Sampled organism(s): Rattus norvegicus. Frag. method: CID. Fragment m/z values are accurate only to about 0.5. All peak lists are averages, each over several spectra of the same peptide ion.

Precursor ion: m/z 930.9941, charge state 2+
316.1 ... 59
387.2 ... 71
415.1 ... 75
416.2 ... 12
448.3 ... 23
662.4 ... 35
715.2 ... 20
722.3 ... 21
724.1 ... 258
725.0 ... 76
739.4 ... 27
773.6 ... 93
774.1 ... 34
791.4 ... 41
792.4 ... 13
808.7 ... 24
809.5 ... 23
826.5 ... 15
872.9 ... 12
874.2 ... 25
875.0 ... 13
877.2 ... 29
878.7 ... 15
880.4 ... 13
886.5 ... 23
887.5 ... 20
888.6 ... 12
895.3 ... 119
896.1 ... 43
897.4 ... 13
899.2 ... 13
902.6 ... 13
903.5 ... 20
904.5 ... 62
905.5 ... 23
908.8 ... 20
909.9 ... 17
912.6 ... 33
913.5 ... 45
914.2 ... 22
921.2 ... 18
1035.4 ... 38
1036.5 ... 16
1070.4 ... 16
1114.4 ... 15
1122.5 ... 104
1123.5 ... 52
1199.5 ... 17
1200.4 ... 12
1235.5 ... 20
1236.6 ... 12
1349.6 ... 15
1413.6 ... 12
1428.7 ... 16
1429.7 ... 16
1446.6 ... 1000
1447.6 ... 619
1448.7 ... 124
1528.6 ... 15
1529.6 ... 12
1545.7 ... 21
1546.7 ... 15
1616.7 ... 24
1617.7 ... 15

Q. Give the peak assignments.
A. 448.3 is y4 | 662.4 is y6 | 791.4 is y7 | 904.5 is y8 | 1035.4 is y9 | 1122.5 is y10 | 1446.6 is y13 | 724.1 is y13++ | 1545.7 is y14 | 773.6 is y14++ | 1616.7 is y15 | 415.1 is b4 | 739.4 is b7 | 886.5 is y8-H2O | 722.3 is b7-NH3 | 387.2 is a4 | 416.2 is b4 M+1 | 792.4 is y7 M+1 | 905.5 is y8 M+1 | 1036.5 is y9 M+1 | 1123.5 is y10 M+1 | 1447.6 is y13 M+1 | 1546.7 is y14 M+1 | 1617.7 is y15 M+1

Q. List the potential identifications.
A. LMAVPNLSMLETIDSVK (confidence 99%)

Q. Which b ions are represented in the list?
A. b4 and b7.

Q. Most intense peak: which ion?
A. That's y13 at m/z 1446.6, in other words the last 13 residues (PNLSMLETIDSVK), charge 1+.

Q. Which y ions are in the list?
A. y4, y6, y7, y8, y9, y10, y13, y14 and y15.